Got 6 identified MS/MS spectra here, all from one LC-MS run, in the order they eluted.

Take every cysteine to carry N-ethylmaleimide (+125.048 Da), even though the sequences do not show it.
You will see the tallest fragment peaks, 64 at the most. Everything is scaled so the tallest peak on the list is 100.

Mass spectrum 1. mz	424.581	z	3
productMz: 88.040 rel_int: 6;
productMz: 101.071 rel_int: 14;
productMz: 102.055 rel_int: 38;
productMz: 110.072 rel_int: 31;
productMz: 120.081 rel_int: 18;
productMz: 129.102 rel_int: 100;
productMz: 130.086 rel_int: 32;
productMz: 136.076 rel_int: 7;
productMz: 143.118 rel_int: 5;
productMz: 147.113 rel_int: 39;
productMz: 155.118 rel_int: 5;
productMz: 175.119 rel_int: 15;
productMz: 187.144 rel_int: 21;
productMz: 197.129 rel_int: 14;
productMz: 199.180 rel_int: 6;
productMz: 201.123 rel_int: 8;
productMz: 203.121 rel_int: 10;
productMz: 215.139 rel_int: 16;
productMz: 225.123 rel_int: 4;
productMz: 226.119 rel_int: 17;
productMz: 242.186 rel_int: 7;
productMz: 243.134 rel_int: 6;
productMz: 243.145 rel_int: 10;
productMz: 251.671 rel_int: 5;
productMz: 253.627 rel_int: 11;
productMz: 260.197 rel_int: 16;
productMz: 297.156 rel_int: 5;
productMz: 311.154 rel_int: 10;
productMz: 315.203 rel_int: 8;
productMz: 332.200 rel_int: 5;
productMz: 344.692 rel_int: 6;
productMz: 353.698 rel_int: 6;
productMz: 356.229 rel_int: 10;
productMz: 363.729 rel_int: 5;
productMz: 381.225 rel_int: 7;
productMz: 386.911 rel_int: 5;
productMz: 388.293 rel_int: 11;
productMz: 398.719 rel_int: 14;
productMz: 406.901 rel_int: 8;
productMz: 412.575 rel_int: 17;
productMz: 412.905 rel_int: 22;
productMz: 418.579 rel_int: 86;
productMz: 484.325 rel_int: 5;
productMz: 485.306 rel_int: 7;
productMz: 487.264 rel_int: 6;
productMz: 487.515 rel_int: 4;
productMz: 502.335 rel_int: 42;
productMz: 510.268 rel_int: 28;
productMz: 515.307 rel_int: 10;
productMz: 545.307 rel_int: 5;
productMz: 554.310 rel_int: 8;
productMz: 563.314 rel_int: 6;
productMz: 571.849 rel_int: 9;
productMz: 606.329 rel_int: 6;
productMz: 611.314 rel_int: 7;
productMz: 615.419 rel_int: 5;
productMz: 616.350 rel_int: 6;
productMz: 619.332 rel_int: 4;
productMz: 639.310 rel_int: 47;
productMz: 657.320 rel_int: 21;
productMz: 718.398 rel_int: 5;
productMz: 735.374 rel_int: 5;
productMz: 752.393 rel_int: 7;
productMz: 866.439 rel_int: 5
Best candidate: ELREEINKLK (99%)
Interpreted peaks: y1 = 147.113, y2 = 260.197, y3 = 388.293, y4 = 502.335, y4(2+) = 251.671, y5 = 615.419, y8(2+) = 515.307, y9(2+) = 571.849, b2 = 243.134, b5 = 657.320, b9(2+) = 563.314, y1-H2O = 129.102, y1-NH3 = 130.086, y2-H2O = 242.186, y4-H2O = 484.325, y4-NH3 = 485.306, y6-H2O(2+) = 363.729, b2-H2O = 225.123, b3-H2O = 381.225, b4-H2O = 510.268, b5-H2O = 639.310, b6-H2O = 752.393, b7-H2O = 866.439, b9-H2O(2+) = 554.310, a1 = 102.055, a2 = 215.139, parent-H2O(3+) = 418.579, int(NK) = 243.145, int(INK) = 356.229

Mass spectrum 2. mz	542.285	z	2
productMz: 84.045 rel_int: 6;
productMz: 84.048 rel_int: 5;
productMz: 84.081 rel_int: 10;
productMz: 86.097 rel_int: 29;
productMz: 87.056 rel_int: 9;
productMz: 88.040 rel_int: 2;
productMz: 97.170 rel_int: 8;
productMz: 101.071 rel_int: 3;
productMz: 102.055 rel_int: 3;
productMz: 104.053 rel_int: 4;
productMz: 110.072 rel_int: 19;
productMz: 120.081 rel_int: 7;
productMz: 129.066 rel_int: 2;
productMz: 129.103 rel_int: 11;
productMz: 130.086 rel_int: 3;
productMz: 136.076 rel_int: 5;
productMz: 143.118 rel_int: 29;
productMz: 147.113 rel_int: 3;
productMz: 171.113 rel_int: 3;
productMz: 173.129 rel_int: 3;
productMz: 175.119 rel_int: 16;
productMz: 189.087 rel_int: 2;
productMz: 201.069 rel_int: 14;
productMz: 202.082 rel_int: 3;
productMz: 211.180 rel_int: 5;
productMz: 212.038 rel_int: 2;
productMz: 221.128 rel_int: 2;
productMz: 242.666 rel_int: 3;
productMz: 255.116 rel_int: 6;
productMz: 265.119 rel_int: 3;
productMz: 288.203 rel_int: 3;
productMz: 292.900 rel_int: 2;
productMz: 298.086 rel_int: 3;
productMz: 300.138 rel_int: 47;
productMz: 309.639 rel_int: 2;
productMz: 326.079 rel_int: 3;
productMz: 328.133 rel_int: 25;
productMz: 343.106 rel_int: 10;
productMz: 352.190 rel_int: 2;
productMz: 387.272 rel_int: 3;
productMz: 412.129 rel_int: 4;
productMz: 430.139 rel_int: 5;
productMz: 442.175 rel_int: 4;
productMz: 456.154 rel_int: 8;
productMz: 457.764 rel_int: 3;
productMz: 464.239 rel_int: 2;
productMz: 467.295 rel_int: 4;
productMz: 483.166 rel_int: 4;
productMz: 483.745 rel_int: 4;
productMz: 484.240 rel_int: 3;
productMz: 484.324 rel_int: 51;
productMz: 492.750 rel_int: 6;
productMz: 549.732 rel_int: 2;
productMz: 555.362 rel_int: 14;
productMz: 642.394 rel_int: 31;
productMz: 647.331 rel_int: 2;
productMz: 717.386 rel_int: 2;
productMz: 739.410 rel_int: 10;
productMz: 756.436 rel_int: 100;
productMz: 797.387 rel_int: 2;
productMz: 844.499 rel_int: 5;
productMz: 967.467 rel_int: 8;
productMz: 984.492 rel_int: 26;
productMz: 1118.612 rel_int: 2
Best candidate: VCNSAPVLR (99%)
Interpreted peaks: y1 = 175.119, y2 = 288.203, y3 = 387.272, y4 = 484.324, y4(2+) = 242.666, y5 = 555.362, y6 = 642.394, y7 = 756.436, y8 = 984.492, y8(2+) = 492.750, b2 = 328.133, b3 = 442.175, y4-NH3 = 467.295, y7-NH3 = 739.410, y8-NH3 = 967.467, y8-H2O(2+) = 483.745, y8-NH3(2+) = 484.240, a2 = 300.138, int(NS) = 202.082, int(CN) = 343.106, int(CNS-H2O) = 412.129, int(CNS) = 430.139, L/I immonium = 86.097, N immonium = 87.056

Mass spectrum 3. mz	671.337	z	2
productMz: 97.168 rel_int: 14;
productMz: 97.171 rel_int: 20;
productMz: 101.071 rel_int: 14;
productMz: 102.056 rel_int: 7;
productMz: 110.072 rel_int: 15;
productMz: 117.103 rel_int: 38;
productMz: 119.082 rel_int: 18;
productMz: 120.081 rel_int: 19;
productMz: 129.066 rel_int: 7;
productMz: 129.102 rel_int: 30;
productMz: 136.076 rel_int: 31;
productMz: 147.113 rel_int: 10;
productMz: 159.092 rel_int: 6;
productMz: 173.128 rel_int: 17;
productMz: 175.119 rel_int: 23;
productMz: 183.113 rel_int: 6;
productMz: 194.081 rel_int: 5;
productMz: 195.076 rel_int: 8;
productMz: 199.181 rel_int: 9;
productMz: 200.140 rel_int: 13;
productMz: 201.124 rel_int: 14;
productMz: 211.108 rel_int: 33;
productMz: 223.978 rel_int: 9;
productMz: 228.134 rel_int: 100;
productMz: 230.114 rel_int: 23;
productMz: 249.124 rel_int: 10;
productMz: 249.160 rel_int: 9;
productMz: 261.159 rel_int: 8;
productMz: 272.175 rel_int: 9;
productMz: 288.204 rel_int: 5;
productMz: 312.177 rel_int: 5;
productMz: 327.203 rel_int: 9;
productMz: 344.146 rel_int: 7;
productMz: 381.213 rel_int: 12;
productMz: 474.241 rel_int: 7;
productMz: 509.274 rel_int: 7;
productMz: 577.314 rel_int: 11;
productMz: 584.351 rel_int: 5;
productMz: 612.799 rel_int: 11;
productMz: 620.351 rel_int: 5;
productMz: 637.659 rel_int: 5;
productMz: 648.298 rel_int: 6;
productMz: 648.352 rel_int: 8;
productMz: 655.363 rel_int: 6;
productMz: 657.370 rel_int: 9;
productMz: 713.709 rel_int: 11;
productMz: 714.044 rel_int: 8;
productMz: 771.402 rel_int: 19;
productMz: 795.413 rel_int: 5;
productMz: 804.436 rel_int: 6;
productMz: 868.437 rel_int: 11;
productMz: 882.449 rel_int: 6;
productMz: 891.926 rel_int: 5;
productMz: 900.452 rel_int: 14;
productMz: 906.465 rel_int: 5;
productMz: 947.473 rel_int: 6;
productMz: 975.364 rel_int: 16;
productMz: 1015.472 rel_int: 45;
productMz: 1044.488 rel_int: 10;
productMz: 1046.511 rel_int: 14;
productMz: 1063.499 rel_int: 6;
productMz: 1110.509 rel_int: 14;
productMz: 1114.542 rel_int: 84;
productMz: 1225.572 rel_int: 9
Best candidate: VQVDEVYQSFK (99%)
Interpreted peaks: y1 = 147.113, y3 = 381.213, y4 = 509.274, y6 = 771.402, y7 = 900.452, y8 = 1015.472, y9 = 1114.542, b2 = 228.134, b3 = 327.203, y1-H2O = 129.102, y10-NH3 = 1225.572, y10-H2O(2+) = 612.799, b2-NH3 = 211.108, a2 = 200.140, int(VDE) = 344.146, Q immonium = 101.071, E immonium = 102.056, F immonium = 120.081, Y immonium = 136.076

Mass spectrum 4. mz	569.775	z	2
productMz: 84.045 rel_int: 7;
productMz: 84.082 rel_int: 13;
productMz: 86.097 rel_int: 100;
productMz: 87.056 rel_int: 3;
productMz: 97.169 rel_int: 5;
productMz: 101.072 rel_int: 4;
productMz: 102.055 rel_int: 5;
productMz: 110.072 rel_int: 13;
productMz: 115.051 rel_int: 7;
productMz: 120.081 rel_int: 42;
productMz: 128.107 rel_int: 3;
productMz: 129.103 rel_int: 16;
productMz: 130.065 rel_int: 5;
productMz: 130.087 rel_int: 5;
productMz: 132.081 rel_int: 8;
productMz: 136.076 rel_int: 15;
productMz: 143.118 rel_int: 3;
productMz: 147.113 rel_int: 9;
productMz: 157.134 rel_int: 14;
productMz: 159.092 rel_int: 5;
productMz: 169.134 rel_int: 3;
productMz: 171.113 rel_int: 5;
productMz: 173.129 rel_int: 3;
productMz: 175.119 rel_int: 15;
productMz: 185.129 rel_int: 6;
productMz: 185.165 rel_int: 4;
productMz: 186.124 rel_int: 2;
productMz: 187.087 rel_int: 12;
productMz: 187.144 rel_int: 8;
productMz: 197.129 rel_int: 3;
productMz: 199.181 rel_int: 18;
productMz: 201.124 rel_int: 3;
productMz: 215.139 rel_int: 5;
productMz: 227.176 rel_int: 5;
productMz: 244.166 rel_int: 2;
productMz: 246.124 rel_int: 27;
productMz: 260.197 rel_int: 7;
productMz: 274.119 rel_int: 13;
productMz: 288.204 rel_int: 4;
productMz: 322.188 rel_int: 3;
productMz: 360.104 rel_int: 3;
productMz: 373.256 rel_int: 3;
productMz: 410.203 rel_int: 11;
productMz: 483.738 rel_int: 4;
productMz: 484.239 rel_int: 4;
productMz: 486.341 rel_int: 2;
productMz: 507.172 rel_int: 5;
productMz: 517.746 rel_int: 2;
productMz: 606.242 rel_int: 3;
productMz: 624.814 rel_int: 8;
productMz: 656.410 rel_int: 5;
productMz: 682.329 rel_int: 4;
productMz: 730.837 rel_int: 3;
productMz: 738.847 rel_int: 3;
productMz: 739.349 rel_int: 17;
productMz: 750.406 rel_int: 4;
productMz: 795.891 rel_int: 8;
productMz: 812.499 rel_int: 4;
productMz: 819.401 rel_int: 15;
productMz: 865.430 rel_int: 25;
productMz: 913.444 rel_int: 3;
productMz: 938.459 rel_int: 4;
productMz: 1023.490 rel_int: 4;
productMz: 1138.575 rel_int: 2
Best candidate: SWDDEFVLK (99%)
Interpreted peaks: y1 = 147.113, y2 = 260.197, y6 = 750.406, y7 = 865.430, b2 = 274.119, y1-H2O = 129.103, y1-NH3 = 130.087, y8-NH3(2+) = 517.746, a2 = 246.124, int(DDE) = 360.104, int(DDEF) = 507.172, E-H2O immonium = 84.045, K-NH3 immonium = 84.082, L/I immonium = 86.097, E immonium = 102.055, F immonium = 120.081, W immonium = 159.092

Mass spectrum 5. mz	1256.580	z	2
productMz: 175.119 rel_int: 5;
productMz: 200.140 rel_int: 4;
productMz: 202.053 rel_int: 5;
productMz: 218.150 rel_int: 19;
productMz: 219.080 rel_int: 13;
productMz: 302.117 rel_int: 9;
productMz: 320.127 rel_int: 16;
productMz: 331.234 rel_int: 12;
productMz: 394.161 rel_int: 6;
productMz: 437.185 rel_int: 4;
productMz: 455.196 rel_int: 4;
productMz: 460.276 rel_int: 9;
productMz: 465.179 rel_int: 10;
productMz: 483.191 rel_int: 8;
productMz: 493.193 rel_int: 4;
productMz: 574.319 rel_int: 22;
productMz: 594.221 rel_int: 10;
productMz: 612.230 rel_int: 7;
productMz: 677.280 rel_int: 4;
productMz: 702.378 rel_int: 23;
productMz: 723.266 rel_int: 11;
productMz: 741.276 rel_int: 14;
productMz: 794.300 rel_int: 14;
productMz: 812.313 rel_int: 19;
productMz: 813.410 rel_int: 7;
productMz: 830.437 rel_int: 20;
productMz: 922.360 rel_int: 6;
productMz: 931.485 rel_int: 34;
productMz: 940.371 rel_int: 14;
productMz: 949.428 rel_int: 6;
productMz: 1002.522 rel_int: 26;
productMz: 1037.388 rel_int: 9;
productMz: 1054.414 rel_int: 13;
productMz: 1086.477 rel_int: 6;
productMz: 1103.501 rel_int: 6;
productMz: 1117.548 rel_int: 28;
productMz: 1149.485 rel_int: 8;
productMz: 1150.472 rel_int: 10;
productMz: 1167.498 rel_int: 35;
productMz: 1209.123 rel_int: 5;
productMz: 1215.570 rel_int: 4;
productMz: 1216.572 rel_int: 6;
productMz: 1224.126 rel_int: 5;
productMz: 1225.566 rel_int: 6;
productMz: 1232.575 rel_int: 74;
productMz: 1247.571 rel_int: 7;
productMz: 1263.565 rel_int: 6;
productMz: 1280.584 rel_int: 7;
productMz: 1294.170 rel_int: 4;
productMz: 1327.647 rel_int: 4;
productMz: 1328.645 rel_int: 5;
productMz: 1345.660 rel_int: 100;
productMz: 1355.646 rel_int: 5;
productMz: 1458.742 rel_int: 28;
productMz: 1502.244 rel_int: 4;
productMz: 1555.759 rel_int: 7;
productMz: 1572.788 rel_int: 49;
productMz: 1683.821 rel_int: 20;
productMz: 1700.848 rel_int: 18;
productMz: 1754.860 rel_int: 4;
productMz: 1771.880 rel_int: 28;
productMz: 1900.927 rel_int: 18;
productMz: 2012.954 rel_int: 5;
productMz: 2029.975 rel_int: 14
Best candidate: AM[+15.9949]TYEEAQNIIDDATQQNEIAK (99%)
Interpreted peaks: y2 = 218.150, y3 = 331.234, y4 = 460.276, y5 = 574.319, y6 = 702.378, y7 = 830.437, y8 = 931.485, y9 = 1002.522, y10 = 1117.548, y11 = 1232.575, y12 = 1345.660, y13 = 1458.742, y14 = 1572.788, y15 = 1700.848, y16 = 1771.880, y17 = 1900.927, y18 = 2029.975, b2 = 219.080, b3 = 320.127, b4 = 483.191, b5 = 612.230, b6 = 741.276, b7 = 812.313, b8 = 940.371, b9 = 1054.414, b10 = 1167.498, b11 = 1280.584, y2-H2O = 200.140, y7-NH3 = 813.410, y12-H2O = 1327.647, y12-NH3 = 1328.645, y14-NH3 = 1555.759, y15-NH3 = 1683.821, y16-NH3 = 1754.860, y18-NH3 = 2012.954, b3-H2O = 302.117, b4-H2O = 465.179, b5-H2O = 594.221, b6-CH4SO = 677.280, b6-H2O = 723.266, b7-H2O = 794.300, b8-H2O = 922.360, b9-NH3 = 1037.388, b10-CH4SO = 1103.501, b10-H2O = 1149.485, b10-NH3 = 1150.472, b11-NH3 = 1263.565, a4 = 455.196, parent-H2O(2+) = 1247.571, int(TYE) = 394.161, int(YEEA) = 493.193

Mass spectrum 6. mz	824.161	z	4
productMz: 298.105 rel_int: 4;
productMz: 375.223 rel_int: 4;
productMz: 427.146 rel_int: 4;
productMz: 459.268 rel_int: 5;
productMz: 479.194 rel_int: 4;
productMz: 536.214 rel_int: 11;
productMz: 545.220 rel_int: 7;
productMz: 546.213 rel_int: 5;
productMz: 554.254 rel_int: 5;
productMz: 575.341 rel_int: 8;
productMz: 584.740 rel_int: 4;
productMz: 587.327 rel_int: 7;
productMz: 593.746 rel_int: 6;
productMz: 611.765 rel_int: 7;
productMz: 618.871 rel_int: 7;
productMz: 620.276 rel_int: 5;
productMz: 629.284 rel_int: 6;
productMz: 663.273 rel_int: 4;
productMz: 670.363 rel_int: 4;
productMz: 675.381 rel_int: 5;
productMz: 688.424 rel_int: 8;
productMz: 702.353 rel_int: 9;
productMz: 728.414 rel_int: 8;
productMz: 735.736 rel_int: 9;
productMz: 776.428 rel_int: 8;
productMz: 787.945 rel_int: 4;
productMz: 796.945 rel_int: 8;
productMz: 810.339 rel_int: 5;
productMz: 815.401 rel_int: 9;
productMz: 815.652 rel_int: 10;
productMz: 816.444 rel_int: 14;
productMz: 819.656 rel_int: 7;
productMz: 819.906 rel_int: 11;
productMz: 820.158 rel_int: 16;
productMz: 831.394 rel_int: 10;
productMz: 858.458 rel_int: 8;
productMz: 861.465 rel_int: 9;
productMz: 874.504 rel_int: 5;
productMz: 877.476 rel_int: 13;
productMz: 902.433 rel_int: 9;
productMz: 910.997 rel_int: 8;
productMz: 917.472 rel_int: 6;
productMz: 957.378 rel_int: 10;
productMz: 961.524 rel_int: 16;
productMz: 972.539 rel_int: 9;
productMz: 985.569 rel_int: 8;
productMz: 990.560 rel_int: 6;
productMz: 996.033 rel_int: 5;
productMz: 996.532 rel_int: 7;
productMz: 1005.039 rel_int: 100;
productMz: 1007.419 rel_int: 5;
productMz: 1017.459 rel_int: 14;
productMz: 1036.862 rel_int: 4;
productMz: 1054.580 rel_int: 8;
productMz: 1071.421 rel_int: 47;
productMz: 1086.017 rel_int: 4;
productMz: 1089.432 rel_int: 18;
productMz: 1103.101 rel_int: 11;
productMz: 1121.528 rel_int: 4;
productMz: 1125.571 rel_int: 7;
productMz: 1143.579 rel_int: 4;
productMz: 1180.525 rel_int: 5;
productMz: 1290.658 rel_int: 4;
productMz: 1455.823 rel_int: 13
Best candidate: EGEEVHFM[+15.9949]NPVSTVEHPKINEWLSLVEK (90%)
Interpreted peaks: y3 = 375.223, y5 = 575.341, y6 = 688.424, y7 = 874.504, y12 = 1455.823, y12(2+) = 728.414, y13(2+) = 796.945, y14(2+) = 861.465, y15(2+) = 910.997, y16(2+) = 961.524, y17(2+) = 1005.039, y17(3+) = 670.363, y18(2+) = 1054.580, y19(2+) = 1103.101, y19(3+) = 735.736, y23(3+) = 917.472, b9 = 1089.432, b9(2+) = 545.220, b10(2+) = 593.746, y13-H2O(2+) = 787.945, y17-H2O(2+) = 996.033, y17-NH3(2+) = 996.532, b3-H2O = 298.105, b4-H2O = 427.146, b6-H2O = 663.273, b7-H2O = 810.339, b8-H2O = 957.378, b8-H2O(2+) = 479.194, b9-H2O = 1071.421, b9-H2O(2+) = 536.214, b10-H2O(2+) = 584.740, parent-H2O(4+) = 819.656, parent-NH3(4+) = 819.906, int(HFM[+15.9949]N) = 546.213, parent-NH3(4+)+i = 820.158
Probable co-eluting peptide: AFTFHVLPETFYDAEDQGNLR/3 at m/z 824.06, with y4 = 459.268, y5 = 587.327, y6 = 702.353, b7 = 816.444, y7 = 831.394, y8 = 902.433, y9 = 1017.459, b10 = 1143.579, y10 = 1180.525, b11 = 1290.658

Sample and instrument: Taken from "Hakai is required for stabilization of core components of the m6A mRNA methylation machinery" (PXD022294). The biological material was derived from Drosophila melanogaster. Recorded for this sample: strain: S2R+; material: cells; genotype: control knockdown (lacZ dsRNA). The digesting enzyme was trypsin. Setup: Q Exactive Plus, HCD.